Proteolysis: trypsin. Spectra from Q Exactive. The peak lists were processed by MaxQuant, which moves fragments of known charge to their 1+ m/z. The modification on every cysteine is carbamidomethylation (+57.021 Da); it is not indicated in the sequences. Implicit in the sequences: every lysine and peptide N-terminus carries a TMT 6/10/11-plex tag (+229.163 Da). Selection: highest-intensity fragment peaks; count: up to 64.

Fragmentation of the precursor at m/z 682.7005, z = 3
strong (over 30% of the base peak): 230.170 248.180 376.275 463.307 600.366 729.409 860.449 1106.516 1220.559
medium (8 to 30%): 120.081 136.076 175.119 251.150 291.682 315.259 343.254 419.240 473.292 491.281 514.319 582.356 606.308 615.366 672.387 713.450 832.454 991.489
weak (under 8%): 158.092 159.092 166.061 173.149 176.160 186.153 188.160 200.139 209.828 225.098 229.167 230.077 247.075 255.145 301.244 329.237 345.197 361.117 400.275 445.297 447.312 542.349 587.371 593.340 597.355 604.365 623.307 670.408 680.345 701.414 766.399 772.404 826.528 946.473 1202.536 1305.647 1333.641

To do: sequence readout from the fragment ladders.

The precursor m/z of 682.7005 at charge 3+ translates to a neutral mass of 2045.080 Da.

Reading from the C-terminal end, the y series starts at water plus a proton (19.018):
y1 376.275: +357.257 = K(+229.16)
y2 463.307: +87.032 = S
y3 600.366: +137.059 = H
y4 713.450: +113.084 = L/I
y5 826.528: +113.078 = L/I
Step from the final y ion to the whole peptide (MH+): 1219.56 = a gap that this step does not resolve

From a start of one proton (1.007), the b ions read from the N-terminal end:
b1 343.254: +342.247 = L/I with the terminal +229.16
b2 400.275: +57.021 = G
b3 514.319: +114.044 = N
b4 615.366: +101.047 = T
b5 672.387: +57.021 = G
b6 729.409: +57.022 = G
b7 860.449: +131.040 = M
b8 991.489: +131.040 = M
b9 1106.516: +115.027 = D
b10 1220.559: +114.043 = N
b11 1333.641: +113.082 = L/I

This spectrum was matched to IGNTGGMMDNILHSK, which has a computed mass of 2045.080 Da. Caveat: nothing in these steps tells L from I.

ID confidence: confident
Fragment annotation: 225.098 (internal HS) | 230.077 (internal DN) | 230.170 (tag ion) | 247.075 (internal MD) | 251.150 (internal LH) | 291.682 (y3-H2O²⁺) | 315.259 (a1) | 343.254 (b1) | 361.117 (internal MDN) | 376.275 (y1) | 400.275 (b2) | 445.297 (y2-H2O) | 463.307 (y2) | 514.319 (b3) | 582.356 (y3-H2O) | 587.371 (a4) | 597.355 (b4-H2O) | 600.366 (y3) | 615.366 (b4) | 672.387 (b5) | 701.414 (a6) | 713.450 (y4) | 729.409 (b6) | 826.528 (y5) | 832.454 (a7) | 860.449 (b7) | 991.489 (b8) | 1106.516 (b9) | 1220.559 (b10) | 1305.647 (a11) | 1333.641 (b11)